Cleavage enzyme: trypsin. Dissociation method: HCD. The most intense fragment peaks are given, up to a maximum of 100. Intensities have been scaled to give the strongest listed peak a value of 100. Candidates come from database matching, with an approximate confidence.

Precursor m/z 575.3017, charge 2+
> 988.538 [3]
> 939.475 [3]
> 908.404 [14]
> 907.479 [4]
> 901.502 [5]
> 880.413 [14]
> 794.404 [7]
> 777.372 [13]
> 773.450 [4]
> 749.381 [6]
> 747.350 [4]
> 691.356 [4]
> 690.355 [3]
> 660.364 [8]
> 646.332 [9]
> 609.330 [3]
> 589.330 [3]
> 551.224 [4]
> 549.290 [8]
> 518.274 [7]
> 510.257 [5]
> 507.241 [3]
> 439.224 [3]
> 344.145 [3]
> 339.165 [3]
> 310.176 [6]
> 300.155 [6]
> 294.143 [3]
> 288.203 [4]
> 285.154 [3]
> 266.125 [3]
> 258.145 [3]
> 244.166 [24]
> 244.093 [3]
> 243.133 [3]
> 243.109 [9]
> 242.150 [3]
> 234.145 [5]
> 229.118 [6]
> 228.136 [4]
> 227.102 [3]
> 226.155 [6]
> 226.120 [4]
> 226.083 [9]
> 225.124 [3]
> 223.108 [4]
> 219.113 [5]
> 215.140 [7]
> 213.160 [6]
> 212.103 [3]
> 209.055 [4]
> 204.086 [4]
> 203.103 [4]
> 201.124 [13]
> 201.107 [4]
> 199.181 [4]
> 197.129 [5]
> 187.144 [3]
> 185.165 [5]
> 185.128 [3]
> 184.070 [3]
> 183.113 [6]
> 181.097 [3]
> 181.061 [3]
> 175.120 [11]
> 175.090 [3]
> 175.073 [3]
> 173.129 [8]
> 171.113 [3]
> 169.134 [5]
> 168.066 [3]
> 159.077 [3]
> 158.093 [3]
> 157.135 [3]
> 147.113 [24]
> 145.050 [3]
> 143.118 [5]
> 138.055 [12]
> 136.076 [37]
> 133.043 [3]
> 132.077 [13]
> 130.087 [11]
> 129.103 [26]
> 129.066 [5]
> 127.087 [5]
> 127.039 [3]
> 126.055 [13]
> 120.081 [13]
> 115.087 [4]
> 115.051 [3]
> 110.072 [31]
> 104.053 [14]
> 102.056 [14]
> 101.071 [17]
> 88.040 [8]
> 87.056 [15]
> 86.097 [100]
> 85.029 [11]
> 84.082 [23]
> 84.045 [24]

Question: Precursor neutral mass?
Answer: 1148.589 Da [(m/z − 1.00728) × 2].

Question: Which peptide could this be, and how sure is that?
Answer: {"NQINAVAEYK": 0.99}

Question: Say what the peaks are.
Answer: {"y1": 147.113, "y2": 310.176, "y3": 439.224, "y4": 510.257, "y5": 609.330, "y7": 794.404, "y8": 907.479, "y9 2+": 518.274, "b2": 243.109, "y1-H2O": 129.103, "y1-NH3": 130.087, "y7-NH3": 777.372, "b2-NH3": 226.083, "b3-NH3": 339.165, "a1": 87.056, "internal-AVA": 242.150, "internal-NAV": 285.154, "internal-VAE": 300.155, "immonium E-H2O": 84.045, "immonium K-NH3": 84.082, "immonium L/I": 86.097, "immonium Q": 101.071, "immonium E": 102.056, "immonium Y": 136.076}

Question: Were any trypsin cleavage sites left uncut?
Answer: No missed sites.